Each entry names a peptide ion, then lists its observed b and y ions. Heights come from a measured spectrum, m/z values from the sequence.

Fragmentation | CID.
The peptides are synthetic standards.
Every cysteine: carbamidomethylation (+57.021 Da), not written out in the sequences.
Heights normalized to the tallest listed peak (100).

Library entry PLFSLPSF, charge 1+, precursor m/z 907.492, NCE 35
350.171 [23.3] [y3+]
358.213 [15.6] [b3+]
445.245 [22.2] [b4+]
463.255 [8.9] [y4+]
550.287 [3.3] [y5+]
558.329 [100.0] [b5+]
655.381 [7.8] [b6+]
697.356 [8.9] [y6+]
742.413 [53.3] [b7+]
810.440 [2.2] [y7+]

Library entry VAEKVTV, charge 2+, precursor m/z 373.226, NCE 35
118.086 [4.0] [y1+]
171.113 [38.0] [b2+]
219.134 [5.0] [y2+]
300.155 [6.0] [b3+]
314.687 [4.0] [b6++]
323.692 [2.0] [y6++]
428.250 [3.0] [b4+]
446.297 [8.0] [y4+]
527.319 [6.0] [b5+]
575.340 [100.0] [y5+]
628.366 [19.0] [b6+]
646.377 [31.0] [y6+]

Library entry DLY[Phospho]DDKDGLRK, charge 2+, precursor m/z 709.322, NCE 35
229.118 [6.0] [b2+]
303.214 [3.0] [y2+]
358.724 [6.0] [y6++]
416.298 [7.0] [y3+]
472.148 [17.0] [b3+]
473.319 [97.0] [y4+]
558.218 [1.0] [b9++]
587.175 [38.0] [b4+]
588.346 [40.0] [y5+]
595.266 [40.0] [y9++]
636.269 [43.0] [b10++]
651.808 [100.0] [y10++]
702.202 [27.0] [b5+]
716.441 [25.0] [y6+]
830.297 [8.0] [b6+]
831.468 [42.0] [y7+]
945.324 [68.0] [b7+]
946.495 [30.0] [y8+]
1002.345 [3.0] [b8+]
1115.429 [5.0] [b9+]
1189.525 [8.0] [y9+]
1271.530 [5.0] [b10+]

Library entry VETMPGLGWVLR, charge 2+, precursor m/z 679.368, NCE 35
229.118 [6.0] [b2+]
288.203 [2.0] [y2+]
330.166 [17.0] [b3+]
387.271 [4.0] [y3+]
449.269 [17.0] [y8++]
461.206 [7.0] [b4+]
514.789 [4.0] [y9++]
565.313 [5.0] [y10++]
573.351 [3.0] [y4+]
629.834 [1.0] [y11++]
630.372 [14.0] [y5+]
728.365 [5.0] [b7+]
743.456 [2.0] [y6+]
785.386 [2.0] [b8+]
800.478 [4.0] [y7+]
897.531 [100.0] [y8+]
971.466 [2.0] [b9+]
1028.571 [6.0] [y9+]
1070.534 [2.0] [b10+]
1129.619 [16.0] [y10+]
1183.618 [2.0] [b11+]

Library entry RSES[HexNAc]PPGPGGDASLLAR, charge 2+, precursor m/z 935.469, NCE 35
359.240 [1.0] [y3+]
373.183 [11.0] [b3+]
472.324 [1.0] [y4+]
555.799 [1.0] [y12++]
559.356 [2.0] [y5+]
604.325 [9.0] [y13++]
630.393 [100.0] [y6+]
663.294 [8.0] [b4+]
745.420 [1.0] [y7+]
802.442 [2.0] [y8+]
812.894 [3.0] [b15++]
813.902 [2.0] [y15++]
914.421 [4.0] [b7+]
956.516 [6.0] [y10+]
1013.537 [7.0] [y11+]
1110.590 [7.0] [y12+]
1125.517 [2.0] [b10+]
1207.643 [22.0] [y13+]
1240.544 [99.0] [b11+]
1311.581 [2.0] [b12+]
1497.754 [20.0] [y14+]
1511.697 [3.0] [b14+]
1624.781 [2.0] [b15+]
1626.797 [2.0] [y15+]
1695.818 [12.0] [b16+]
1713.829 [7.0] [y16+]

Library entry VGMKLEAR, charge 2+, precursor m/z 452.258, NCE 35
157.097 [3.0] [b2+]
175.119 [9.0] [y1+]
244.645 [1.0] [y4++]
246.156 [98.0] [y2+]
288.138 [5.0] [b3+]
308.692 [16.0] [y5++]
329.683 [2.0] [b6++]
365.202 [1.0] [b7++]
374.213 [37.0] [y6++]
375.199 [32.0] [y3+]
402.723 [100.0] [y7++]
416.233 [9.0] [b4+]
488.283 [90.0] [y4+]
529.317 [10.0] [b5+]
616.378 [44.0] [y5+]
658.359 [75.0] [b6+]
729.396 [7.0] [b7+]
747.418 [10.0] [y6+]
804.440 [10.0] [y7+]

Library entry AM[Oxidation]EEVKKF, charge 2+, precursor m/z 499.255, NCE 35
166.086 [24.2] [y1+]
219.080 [34.7] [b2+]
294.181 [63.1] [y2+]
348.122 [15.8] [b3+]
390.219 [36.8] [y6++]
416.715 [100.0] [b7++]
422.276 [76.9] [y3+]
463.736 [84.2] [y7++]
477.165 [55.8] [b4+]
521.345 [34.7] [y4+]
576.233 [43.2] [b5+]
650.387 [32.6] [y5+]
704.328 [16.8] [b6+]
779.430 [97.9] [y6+]
832.423 [42.1] [b7+]
926.465 [2.1] [y7+]

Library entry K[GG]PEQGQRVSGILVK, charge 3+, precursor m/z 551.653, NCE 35
246.181 [4.0] [y2+]
340.198 [8.0] [b2+]
359.265 [2.0] [y3+]
436.290 [2.0] [y8++]
469.241 [8.0] [b3+]
500.319 [2.0] [y9++]
519.278 [3.0] [b8++]
529.371 [11.0] [y5+]
562.794 [2.0] [b9++]
591.305 [4.0] [b10++]
592.859 [13.0] [y11++]
597.299 [3.0] [b4+]
616.403 [4.0] [y6+]
647.847 [27.0] [b11++]
657.380 [22.0] [y12++]
704.389 [63.0] [b12++]
705.907 [100.0] [y13++]
715.471 [2.0] [y7+]
753.923 [16.0] [b13++]

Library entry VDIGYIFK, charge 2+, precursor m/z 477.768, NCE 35
147.113 [2.0] [y1+]
215.103 [38.0] [b2+]
294.181 [7.0] [y2+]
328.187 [10.0] [b3+]
370.721 [10.0] [y6++]
385.208 [5.0] [b4+]
407.265 [7.0] [y3+]
548.271 [4.0] [b5+]
570.329 [9.0] [y4+]
627.350 [58.0] [y5+]
661.356 [4.0] [b6+]
740.434 [100.0] [y6+]
808.424 [4.0] [b7+]
855.461 [19.0] [y7+]

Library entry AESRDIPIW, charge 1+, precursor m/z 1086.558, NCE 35
415.234 [5.0] [y3+]
444.220 [4.0] [b4+]
559.247 [22.0] [b5+]
672.331 [8.0] [b6+]
882.468 [9.0] [b8+]
886.478 [100.0] [y7+]

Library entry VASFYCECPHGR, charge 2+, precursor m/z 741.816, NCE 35
232.140 [10.0] [y2+]
258.145 [3.0] [b3+]
369.199 [5.0] [y3+]
378.166 [1.0] [y6++]
405.213 [1.0] [b4+]
458.182 [4.0] [y7++]
466.252 [64.0] [y4+]
539.713 [8.0] [y8++]
568.277 [6.0] [b5+]
613.247 [28.0] [y9++]
626.283 [38.0] [y5+]
654.760 [2.0] [b11++]
656.763 [100.0] [y10++]
692.282 [24.0] [y11++]
728.307 [3.0] [b6+]
755.325 [22.0] [y6+]
857.350 [5.0] [b7+]
915.356 [56.0] [y7+]
1017.380 [9.0] [b8+]
1078.419 [42.0] [y8+]
1114.433 [1.0] [b9+]
1225.488 [6.0] [y9+]
1251.492 [19.0] [b10+]
1308.514 [4.0] [b11+]
1312.520 [6.0] [y10+]

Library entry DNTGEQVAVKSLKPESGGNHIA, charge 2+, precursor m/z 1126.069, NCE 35
340.198 [1.0] [y3+]
454.241 [1.0] [y4+]
511.262 [3.0] [y5+]
517.189 [2.0] [b5+]
565.278 [1.0] [b11++]
568.284 [6.0] [y6+]
645.247 [3.0] [b6+]
655.316 [13.0] [y7+]
744.316 [7.0] [b7+]
754.415 [2.0] [y15++]
784.358 [2.0] [y8+]
798.915 [6.0] [b15++]
803.949 [2.0] [y16++]
815.353 [9.0] [b8+]
867.979 [10.0] [y17++]
870.942 [1.0] [b17++]
881.411 [100.0] [y9+]
899.453 [1.0] [b18++]
914.421 [18.0] [b9+]
932.500 [2.0] [y18++]
956.474 [1.0] [b19++]
961.010 [8.0] [y19++]
1009.506 [30.0] [y10+]
1011.534 [10.0] [y20++]
1025.003 [30.0] [b20++]
1042.516 [5.0] [b10+]
1068.556 [54.0] [y21++]
1081.545 [69.0] [b21++]
1129.548 [5.0] [b11+]

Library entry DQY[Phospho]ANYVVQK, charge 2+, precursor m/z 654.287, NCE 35
244.093 [18.0] [b2+]
275.171 [14.0] [y2+]
374.240 [42.0] [y3+]
375.711 [4.0] [y6++]
473.308 [46.0] [y4+]
487.122 [36.0] [b3+]
532.744 [2.0] [y8++]
558.160 [19.0] [b4+]
596.774 [9.0] [y9++]
636.372 [33.0] [y5+]
672.203 [9.0] [b5+]
750.414 [37.0] [y6+]
821.452 [59.0] [y7+]
835.266 [24.0] [b6+]
934.334 [25.0] [b7+]
1033.403 [18.0] [b8+]
1064.481 [100.0] [y8+]
1161.461 [11.0] [b9+]

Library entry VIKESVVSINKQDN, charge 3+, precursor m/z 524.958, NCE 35
213.160 [7.4] [b2+]
248.088 [4.2] [y2+]
279.168 [2.1] [b5++]
309.646 [4.2] [y5++]
328.703 [3.2] [b6++]
341.255 [9.5] [b3+]
366.188 [17.9] [y6++]
376.146 [5.3] [y3+]
378.237 [52.6] [b7++]
409.704 [29.5] [y7++]
421.753 [27.4] [b8++]
459.238 [32.6] [y8++]
470.297 [27.4] [b4+]
478.295 [33.7] [b9++]
504.241 [22.1] [y4+]
535.316 [7.4] [b10++]
557.329 [3.2] [b5+]
599.364 [9.5] [b11++]
616.810 [2.1] [y11++]
618.284 [83.2] [y5+]
656.398 [43.2] [b6+]
663.393 [28.4] [b12++]
680.857 [31.6] [y12++]
720.906 [100.0] [b13++]
731.368 [13.7] [y6+]
737.399 [2.1] [y13++]
755.466 [38.9] [b7+]
818.400 [32.6] [y7+]
842.498 [15.8] [b8+]
917.469 [7.4] [y8+]
955.582 [2.1] [b9+]